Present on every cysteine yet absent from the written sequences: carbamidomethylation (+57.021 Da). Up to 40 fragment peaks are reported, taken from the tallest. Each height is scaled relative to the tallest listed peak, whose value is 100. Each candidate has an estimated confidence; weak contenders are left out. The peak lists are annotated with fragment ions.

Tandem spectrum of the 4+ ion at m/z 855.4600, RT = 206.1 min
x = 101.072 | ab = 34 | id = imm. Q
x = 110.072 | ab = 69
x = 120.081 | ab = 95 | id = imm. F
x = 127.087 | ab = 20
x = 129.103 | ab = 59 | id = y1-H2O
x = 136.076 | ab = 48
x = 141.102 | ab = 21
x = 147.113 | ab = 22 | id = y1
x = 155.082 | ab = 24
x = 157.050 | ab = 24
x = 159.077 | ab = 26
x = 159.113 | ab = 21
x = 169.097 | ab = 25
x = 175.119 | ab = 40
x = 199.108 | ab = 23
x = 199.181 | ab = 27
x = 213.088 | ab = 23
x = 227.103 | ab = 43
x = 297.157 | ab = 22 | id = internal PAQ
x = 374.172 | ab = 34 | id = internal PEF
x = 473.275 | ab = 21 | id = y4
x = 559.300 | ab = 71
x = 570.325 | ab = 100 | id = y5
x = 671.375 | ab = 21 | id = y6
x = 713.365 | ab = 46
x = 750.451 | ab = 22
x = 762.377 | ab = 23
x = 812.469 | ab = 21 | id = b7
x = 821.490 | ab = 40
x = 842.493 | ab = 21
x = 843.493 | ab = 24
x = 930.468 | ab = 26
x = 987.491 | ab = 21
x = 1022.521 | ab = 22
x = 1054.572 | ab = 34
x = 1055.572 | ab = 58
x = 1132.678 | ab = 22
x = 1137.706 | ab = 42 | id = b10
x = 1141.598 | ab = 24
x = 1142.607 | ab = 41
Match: GLLRKEDLVLPEFLQLPAQGPSSEETPPQTK with an M+1 precursor
Chance of being right: 30%
Competing matches: GLLRKEDLVLPEFLQ[Deamidated]LPAQGPSSEETPPQTK - 15%; GLLRKEDLVLPEFLQLPAQ[Deamidated]GPSSEETPPQTK - 15%
Observed mass: 3417.811 Da (M+1 peak)

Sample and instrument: The material is from Homo sapiens. Experimental condition: material: peripheral blood mononuclear cells; treatment: untreated control; extract: cytoplasmic proteins; method: LC-MS/MS, Q Exactive. The proteins were cleaved with trypsin. Precursors were fragmented using HCD.